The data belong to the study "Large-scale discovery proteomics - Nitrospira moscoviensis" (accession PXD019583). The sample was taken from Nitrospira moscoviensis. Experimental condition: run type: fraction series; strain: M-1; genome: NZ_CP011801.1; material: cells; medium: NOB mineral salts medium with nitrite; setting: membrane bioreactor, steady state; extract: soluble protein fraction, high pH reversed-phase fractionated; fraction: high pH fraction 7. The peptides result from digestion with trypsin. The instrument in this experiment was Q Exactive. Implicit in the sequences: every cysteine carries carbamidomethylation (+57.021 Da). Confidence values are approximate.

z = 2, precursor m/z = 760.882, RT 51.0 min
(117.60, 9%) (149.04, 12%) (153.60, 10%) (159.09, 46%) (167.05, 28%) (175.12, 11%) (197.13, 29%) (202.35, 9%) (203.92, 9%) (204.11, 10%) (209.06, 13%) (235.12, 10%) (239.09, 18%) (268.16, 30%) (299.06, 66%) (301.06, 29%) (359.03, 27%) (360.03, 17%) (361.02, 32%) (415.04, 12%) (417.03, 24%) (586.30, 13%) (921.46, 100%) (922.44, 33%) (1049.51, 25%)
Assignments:
159.09: W immonium
175.12: y(1)
197.13: b(2)-H2O
235.12: int(PH)
268.16: b(3)-H2O
586.30: y(4)
921.46: y(7)
1049.51: y(8)
Peptide candidates: {"LTAWQPHTFYTR": "good, 90%"}
Molecular formula: C72H101N19O18; Intensity explained: 43%; Backbone bonds with an ion: 4 of 11; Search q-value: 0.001; Neutral mass: 1519.749 Da; Stretches of unproven order: L1-W4, P6-T8, F9-T11